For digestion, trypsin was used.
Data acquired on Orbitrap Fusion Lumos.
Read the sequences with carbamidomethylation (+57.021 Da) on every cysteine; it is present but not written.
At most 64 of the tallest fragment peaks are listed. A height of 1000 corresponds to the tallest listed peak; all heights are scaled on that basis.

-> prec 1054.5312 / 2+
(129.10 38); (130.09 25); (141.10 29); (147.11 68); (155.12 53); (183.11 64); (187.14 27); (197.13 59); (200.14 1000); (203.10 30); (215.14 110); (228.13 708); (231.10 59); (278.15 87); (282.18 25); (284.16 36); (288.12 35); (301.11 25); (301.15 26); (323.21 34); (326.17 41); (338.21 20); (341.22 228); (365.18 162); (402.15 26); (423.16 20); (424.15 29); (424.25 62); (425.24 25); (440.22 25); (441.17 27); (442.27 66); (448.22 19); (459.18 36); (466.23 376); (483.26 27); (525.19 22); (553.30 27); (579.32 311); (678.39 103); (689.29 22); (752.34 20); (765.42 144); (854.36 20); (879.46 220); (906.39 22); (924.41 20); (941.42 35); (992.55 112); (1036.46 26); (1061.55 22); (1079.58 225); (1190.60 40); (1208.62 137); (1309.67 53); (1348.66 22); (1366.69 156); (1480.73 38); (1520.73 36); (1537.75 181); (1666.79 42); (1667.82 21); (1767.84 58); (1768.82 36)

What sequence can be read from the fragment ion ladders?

Neutral mass 2107.048 Da (precursor m/z 1054.5312, 2+).

y ladder as read from the C-terminus, with water plus a proton (19.018) as the base:
y1 147.11: +128.09 = K
y2 278.15: +131.04 = M
y3 365.18: +87.03 = S
y4 466.23: +101.05 = T
y5 579.32: +113.09 = L/I
y6 678.39: +99.07 = V
y7 765.42: +87.03 = S
y8 879.46: +114.04 = N
y9 992.55: +113.09 = L/I
y10 1079.58: +87.03 = S
y11 1208.62: +129.04 = E
y12 1309.67: +101.05 = T
y13 1366.69: +57.02 = G
y14 1480.73: +114.04 = N
y15 1537.75: +57.02 = G
y16 1666.79: +129.04 = E
y17 1767.84: +101.05 = T
Remainder from the last y ion to MH+: 340.22 = an unresolved gap

The b ladder begins at 1.007 (a proton) and is read from the N-terminus:
b2 228.13: +227.12 = a gap (could be A + R, or L/I + N, or Q + V, in either order)
b3 341.22: +113.09 = L/I
b4 442.27: +101.05 = T

The steps fix [gap 227.12]LTEGNGTESLNSVLTSMK, where a mass stands for residues that they leave open. Mass does not tell L from I, so L stands for either.

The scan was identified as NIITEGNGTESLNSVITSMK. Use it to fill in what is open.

227.12 Da is NI, whose residues add up to 227.127.
Its calculated mass is 2107.047 Da, and the precursor gives 2107.048.

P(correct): 0.99
Peak assignments: 147.11 = y1 | 278.15 = y2 | 365.18 = y3 | 466.23 = y4 | 579.32 = y5 | 678.39 = y6 | 765.42 = y7 | 879.46 = y8 | 992.55 = y9 | 1079.58 = y10 | 1208.62 = y11 | 1309.67 = y12 | 1366.69 = y13 | 1480.73 = y14 | 1537.75 = y15 | 1666.79 = y16 | 1767.84 = y17 | 228.13 = b2 | 341.22 = b3 | 442.27 = b4 | 129.10 = y1-H2O | 130.09 = y1-NH3 | 448.22 = y4-H2O | 1190.60 = y11-H2O | 1520.73 = y15-NH3 | 323.21 = b3-H2O | 424.25 = b4-H2O | 425.24 = b4-NH3 | 553.30 = b5-H2O | 200.14 = a2 | 187.14 = int(IT-CO) | 197.13 = int(IT-H2O) | 203.10 = int(TE-CO) | 215.14 = int(IT) | 231.10 = int(TE) | 288.12 = int(TEG) | 301.11 = int(EGN) | 301.15 = int(NSV)